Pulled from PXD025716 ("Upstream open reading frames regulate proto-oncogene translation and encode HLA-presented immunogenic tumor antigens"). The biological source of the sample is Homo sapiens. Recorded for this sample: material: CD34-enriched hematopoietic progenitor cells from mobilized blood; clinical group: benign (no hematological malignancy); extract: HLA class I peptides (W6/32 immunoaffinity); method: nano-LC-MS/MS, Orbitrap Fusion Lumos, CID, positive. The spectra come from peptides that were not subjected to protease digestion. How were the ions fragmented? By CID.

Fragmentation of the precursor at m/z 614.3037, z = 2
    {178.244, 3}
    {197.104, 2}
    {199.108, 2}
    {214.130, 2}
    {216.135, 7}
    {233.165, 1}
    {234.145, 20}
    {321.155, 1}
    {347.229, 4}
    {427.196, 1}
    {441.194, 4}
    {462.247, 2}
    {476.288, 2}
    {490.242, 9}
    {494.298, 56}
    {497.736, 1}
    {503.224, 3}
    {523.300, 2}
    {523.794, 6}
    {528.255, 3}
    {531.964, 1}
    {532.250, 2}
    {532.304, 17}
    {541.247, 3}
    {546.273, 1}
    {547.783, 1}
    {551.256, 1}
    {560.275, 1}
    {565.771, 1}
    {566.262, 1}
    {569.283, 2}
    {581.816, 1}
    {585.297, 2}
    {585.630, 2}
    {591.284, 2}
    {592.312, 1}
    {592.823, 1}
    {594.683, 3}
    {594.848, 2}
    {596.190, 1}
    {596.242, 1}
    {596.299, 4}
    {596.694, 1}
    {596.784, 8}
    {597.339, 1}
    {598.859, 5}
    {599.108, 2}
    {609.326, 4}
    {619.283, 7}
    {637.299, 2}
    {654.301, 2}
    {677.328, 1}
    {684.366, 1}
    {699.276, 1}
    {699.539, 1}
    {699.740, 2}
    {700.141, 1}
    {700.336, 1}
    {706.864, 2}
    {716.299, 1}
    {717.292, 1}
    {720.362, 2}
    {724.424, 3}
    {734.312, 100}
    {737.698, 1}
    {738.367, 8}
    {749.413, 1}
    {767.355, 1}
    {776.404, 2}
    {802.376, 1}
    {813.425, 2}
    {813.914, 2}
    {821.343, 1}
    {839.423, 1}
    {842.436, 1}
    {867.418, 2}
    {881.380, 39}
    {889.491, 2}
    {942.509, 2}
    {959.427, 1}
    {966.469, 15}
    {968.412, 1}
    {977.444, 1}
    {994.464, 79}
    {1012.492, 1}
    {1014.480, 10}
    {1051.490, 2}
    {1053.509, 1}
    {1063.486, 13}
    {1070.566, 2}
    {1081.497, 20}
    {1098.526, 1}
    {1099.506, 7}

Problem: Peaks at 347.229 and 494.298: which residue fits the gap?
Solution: The residue mass of phenylalanine (F) is 147.068, which matches the gap of 147.069.

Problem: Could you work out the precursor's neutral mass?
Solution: 1226.593 Da; that is (m/z − 1.00728) times 2.

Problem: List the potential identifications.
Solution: {"GRFEEDFISK": "99%"}

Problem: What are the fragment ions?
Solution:
b_6 734.31
b_8 994.46
y_4 494.30
b_7 881.38
b_9 1081.50
y_2 234.15
a_8 966.47
b_9-H2O 1063.49
y_8 1014.48
b_4 490.24
y_6 738.37
y_2-H2O 216.14
b_5 619.28
y_3 347.23
y_5 609.33
b_7(2+) 441.19
b_9(2+) 541.25
b_9-H2O(2+) 532.25
y_6-H2O 720.36
y_7 867.42
b_2 214.13
y_4-H2O 476.29
b_2-NH3 197.10
a_4 462.25
b_6-H2O 716.30
b_8(2+) 497.74
b_8-NH3 977.44